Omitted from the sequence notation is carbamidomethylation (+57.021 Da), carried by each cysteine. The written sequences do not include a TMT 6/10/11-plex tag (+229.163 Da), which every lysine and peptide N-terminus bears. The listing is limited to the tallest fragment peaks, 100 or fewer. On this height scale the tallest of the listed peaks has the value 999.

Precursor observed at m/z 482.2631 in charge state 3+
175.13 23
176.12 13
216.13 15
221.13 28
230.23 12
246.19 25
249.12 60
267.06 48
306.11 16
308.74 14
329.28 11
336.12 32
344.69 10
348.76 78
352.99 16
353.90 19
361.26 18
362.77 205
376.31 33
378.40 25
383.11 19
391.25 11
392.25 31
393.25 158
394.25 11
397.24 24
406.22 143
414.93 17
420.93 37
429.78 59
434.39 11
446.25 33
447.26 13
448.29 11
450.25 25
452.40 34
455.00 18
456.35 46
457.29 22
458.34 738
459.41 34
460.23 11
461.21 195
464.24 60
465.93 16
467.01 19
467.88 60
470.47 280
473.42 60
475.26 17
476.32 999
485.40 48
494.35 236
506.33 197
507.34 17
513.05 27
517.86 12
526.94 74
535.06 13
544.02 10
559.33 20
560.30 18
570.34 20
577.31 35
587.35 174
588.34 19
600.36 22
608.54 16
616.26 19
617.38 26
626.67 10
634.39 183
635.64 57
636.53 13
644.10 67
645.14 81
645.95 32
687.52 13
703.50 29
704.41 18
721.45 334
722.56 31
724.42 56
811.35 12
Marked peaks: y1 at 175.13; y2 at 246.19; b4++ at 362.77; y3 at 393.25; y3 isotope at 394.25; b5++ at 406.22; y7++ at 429.78; b2 at 458.34; b2 isotope at 459.41; b6-H2O++ at 461.21; b6++ at 470.47; precursor-H2O+++ at 476.32; y8++ at 494.35; y4 at 506.33; y4 isotope at 507.34; b7++ at 526.94; b3 at 587.35; b3 isotope at 588.34; b8++ at 600.36; y5-NH3 at 617.38; y5 at 634.39; y6 at 721.45; y6 isotope at 722.56; b4 at 724.42
Proposed peptide: LDEHSQIFAR
Probability: 99%
Chemical formula: C61[13C]4H102N17[15N]O19 | Precursor error: +0.1 ppm | Explained intensity: 72% | Cleavages seen: 8 of 9 | Protein match: TIR domain-containing adapter molecule 1 (TICAM1, Q8IUC6) | Residues: 513-522 | Protein's organism: Homo sapiens | Order not shown by the fragments: L1-D2

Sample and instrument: The analysed material came from Homo sapiens. The sample: run type: fraction series; strain: Jurkat; material: cells; health: T-cell acute lymphoblastic leukemia cell line; time: 4 hours; tmt channels: vehicle (DMSO) x3, ALV1 1 µM, ALV2 1 µM; fraction: 16. Proteolysis was carried out with trypsin. The instrument was Orbitrap Fusion Lumos, and the fragmentation method was CID. Expect fragment mass errors of up to 0.5 m/z.